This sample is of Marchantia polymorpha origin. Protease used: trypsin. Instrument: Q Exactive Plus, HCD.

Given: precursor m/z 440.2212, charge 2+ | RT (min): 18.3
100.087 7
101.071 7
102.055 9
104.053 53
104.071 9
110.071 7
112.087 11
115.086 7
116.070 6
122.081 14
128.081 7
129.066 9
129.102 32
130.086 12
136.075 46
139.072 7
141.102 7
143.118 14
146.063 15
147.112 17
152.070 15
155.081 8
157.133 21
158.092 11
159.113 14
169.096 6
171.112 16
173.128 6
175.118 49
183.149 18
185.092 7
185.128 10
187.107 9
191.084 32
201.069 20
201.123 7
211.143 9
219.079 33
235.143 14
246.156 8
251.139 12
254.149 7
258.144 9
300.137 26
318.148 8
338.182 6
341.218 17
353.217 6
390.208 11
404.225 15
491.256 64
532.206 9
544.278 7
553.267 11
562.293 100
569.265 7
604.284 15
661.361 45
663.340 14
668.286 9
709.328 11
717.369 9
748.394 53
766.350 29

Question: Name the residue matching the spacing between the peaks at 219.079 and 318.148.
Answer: The difference is 99.069, which corresponds to valine (V), residue mass 99.068.

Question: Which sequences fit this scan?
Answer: MSVASSAAR
Confidence: 99%

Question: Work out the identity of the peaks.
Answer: 104.053 [immonium M] | 112.087 [immonium R-NH3] | 143.118 [int. VA-CO] | 158.092 [y1-NH3] | 159.113 [int. SV-CO] | 169.096 [int. SV-H2O] | 171.112 [int. VA] | 175.118 [y1] | 187.107 [int. SV] | 191.084 [a2] | 201.069 [b2-H2O] | 219.079 [b2] | 246.156 [y2] | 258.144 [int. SVA] | 300.137 [b3-H2O] | 318.148 [b3] | 404.225 [y4] | 491.256 [y5] | 544.278 [y6-H2O] | 562.293 [y6] | 661.361 [y7] | 748.394 [y8]

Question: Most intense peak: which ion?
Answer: m/z 562.293 is identified as y6, representing the last 6 residues (ASSAAR), charge 1+.

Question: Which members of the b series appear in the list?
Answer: b2 and b3.

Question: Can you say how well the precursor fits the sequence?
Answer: The error is -0.2 ppm relative to the theoretical m/z of 440.2213.